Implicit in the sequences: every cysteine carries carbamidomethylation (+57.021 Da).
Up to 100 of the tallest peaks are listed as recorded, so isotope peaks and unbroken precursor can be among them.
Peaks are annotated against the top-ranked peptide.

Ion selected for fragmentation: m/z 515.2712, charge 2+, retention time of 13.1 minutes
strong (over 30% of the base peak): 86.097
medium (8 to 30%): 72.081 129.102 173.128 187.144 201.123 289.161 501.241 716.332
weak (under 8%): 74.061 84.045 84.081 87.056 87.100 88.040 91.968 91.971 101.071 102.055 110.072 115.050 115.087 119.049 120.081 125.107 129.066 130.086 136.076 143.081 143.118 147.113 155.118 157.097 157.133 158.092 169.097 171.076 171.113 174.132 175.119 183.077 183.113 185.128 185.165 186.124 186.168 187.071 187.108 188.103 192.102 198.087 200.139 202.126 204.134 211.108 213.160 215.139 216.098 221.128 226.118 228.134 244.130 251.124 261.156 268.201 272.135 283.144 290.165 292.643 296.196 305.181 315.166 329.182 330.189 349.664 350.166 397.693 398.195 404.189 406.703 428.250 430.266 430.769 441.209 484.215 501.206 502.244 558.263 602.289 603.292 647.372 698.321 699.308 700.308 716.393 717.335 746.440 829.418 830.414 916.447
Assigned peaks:
  175.12 y1 +R
  289.16 y2 +N
  404.19 y3 +D
  501.24 y4 +P
  251.12 y4(2+)
  602.29 y5 +T
  716.33 y6 +N
  829.42 y7 +I
  916.45 y8 +S
  201.12 b2 +LS
  428.25 b4 +IN
  158.09 y1-17
  272.14 y2-17
  484.22 y4-17
  292.64 y5-18(2+)
  698.32 y6-18
  699.31 y6-17
  349.66 y6-18(2+)
  406.70 y7-17(2+)
  183.11 b2-18
  296.20 b3-18
  173.13 a2
  188.10 int. NT-28
  198.09 int. NT-18
  200.14 int. IN-28
  216.10 int. NT
  228.13 int. IN
  315.17 int. SIN
  329.18 int. INT
  74.06 immonium T
  86.10 immonium L/I
  87.06 immonium N
  88.04 immonium D
  87.10 immonium L/I iso1
  174.13 a2 iso1
  202.13 b2 iso1
  290.17 y2 iso1
  350.17 y6-18(2+) iso1
  502.24 y4 iso1
  603.29 y5 iso1
  700.31 y6-17 iso1
  717.34 y6 iso1
  830.41 y7 iso1
Leading candidate: LSINTPDNR
Confidence: almost certain, 99%
Modifications: none | Formula: C42H72N14O16 | Intensity explained: 70% | Bonds covered: 8 of 8 | Observed mass: 1028.528 Da | Order not fixed by the main ion series: none

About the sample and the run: Peptides were generated by digestion with trypsin. The fragmentation method was HCD, and the measurements were made on Q Exactive.